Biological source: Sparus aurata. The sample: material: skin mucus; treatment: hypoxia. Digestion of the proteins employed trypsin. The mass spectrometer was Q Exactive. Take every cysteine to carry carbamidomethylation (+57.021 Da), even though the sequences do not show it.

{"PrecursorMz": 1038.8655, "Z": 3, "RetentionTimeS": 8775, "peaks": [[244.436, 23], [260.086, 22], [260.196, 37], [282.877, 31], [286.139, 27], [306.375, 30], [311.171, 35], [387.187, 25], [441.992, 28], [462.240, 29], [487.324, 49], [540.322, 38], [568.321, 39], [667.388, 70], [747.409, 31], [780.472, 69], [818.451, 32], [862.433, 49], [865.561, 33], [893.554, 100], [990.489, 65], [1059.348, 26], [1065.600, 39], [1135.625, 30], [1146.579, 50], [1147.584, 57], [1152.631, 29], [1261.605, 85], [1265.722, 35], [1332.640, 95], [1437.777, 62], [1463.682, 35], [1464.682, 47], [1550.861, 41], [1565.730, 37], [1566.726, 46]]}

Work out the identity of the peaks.
y2 +LK	260.20
y4 +NI	487.32
y6 +ME	747.41
y7 +D	862.43
y8 +Q	990.49
y10 +GV	1146.58
y11 +D	1261.61
y12 +A	1332.64
y13 +M	1463.68
b5	568.32
b6 +V	667.39
b7 +L	780.47
b8 +L	893.55
b10 +GD	1065.60
b11 +S	1152.63
b12 +L	1265.72
b14 +GD	1437.78
b15 +L	1550.86
b11-NH3	1135.63
a5	540.32
a8	865.56
GDS internal	260.09
LGD internal	286.14
PNV internal	311.17
GDLT internal	387.19
y10 M+1	1147.58
y13 M+1	1464.68

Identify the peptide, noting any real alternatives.
TRPNVVLLGDSLGDLTMADGVQDMENILK
Est. probability: 99%

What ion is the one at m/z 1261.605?
m/z 1261.605 is identified as y11, representing the last 11 residues (DGVQDMENILK), charge 1+.

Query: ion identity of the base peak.
That peak, m/z 893.554, is b8: the first 8 residues (TRPNVVLL), charge 1+.